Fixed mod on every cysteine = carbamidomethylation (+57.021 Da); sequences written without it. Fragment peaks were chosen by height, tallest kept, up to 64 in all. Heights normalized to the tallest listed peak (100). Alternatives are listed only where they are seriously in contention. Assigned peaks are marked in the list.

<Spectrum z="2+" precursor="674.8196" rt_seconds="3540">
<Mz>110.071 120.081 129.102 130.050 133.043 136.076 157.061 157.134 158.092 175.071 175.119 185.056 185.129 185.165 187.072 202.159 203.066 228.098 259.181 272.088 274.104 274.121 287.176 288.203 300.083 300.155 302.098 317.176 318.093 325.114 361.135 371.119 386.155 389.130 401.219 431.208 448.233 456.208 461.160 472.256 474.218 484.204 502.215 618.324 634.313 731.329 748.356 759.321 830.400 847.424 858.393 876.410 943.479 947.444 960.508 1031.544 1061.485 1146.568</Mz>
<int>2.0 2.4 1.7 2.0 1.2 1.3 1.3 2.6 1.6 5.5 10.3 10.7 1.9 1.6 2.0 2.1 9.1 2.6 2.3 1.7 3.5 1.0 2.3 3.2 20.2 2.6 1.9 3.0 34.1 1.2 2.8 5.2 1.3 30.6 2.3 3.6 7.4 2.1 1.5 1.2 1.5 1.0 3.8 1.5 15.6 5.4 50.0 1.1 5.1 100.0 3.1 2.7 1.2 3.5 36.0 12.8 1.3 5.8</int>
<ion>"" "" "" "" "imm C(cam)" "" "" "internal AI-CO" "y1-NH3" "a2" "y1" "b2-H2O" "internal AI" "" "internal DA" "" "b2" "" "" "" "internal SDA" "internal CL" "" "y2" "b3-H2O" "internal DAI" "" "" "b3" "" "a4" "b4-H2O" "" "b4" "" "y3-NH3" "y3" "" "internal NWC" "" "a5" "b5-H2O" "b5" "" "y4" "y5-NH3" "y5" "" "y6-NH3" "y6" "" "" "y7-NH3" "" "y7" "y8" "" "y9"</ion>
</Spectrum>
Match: DSDAIVNWCLR
Est. probability: 99%
Mods: only the fixed ones
Monoisotopic mass: 1347.6241 Da
Intensity explained: 89%
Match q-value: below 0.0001

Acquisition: Species: Schistosoma mansoni. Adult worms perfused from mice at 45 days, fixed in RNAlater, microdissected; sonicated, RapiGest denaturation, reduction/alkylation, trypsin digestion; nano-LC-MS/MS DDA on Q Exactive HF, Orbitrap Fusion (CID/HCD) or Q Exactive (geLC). Conditions of this sample: material: esophageal fragment; time: adult, 45 days after mouse infection. The peptides result from digestion with trypsin.